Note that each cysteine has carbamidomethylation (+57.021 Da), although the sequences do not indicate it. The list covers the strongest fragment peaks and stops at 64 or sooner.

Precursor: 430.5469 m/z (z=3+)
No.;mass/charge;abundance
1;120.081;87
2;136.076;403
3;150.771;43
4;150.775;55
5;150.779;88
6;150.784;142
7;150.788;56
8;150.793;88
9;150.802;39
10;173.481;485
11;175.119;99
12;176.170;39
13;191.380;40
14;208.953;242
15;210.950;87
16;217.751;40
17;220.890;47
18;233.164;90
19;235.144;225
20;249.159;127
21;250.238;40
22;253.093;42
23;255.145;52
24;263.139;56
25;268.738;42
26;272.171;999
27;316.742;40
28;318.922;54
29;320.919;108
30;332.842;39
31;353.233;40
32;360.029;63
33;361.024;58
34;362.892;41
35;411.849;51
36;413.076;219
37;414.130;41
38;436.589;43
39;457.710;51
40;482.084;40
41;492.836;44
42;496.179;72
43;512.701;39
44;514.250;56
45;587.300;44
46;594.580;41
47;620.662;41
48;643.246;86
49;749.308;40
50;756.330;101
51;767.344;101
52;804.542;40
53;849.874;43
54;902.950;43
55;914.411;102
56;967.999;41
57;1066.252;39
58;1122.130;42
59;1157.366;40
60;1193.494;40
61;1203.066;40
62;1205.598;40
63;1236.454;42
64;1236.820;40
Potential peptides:
1. VYLFGGEHDPR	0.98
Formula: C59H84N16O17
Calculated monoisotopic mass: 1288.6200 Da
Precursor mass error: -0.9 ppm
Matched intensity: 38%
Protein match: Uncharacterized protein (CHLRE_03g146447v5, A0A2K3DVE8)
Protein's organism: Chlamydomonas reinhardtii
Residues the ladder does not order: V1-Y2, G5-D9
Peak labels:
120.081 → imm(F)
136.076 → imm(Y)
175.119 → y1
235.144 → a2
255.145 → y2-NH3
263.139 → b2
272.171 → y2
457.710 → y8++
514.250 → y9++
767.344 → y7
914.411 → y8

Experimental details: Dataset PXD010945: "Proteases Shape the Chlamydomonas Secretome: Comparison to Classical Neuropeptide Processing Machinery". Taxon: Chlamydomonas reinhardtii. Sample conditions: material: soluble secretome of mating gametes; extract: SDS-PAGE gel slice, tryptic digest. The peptides come from proteins digested with trypsin. Fragmentation was carried out by HCD, with Orbitrap Fusion as the instrument.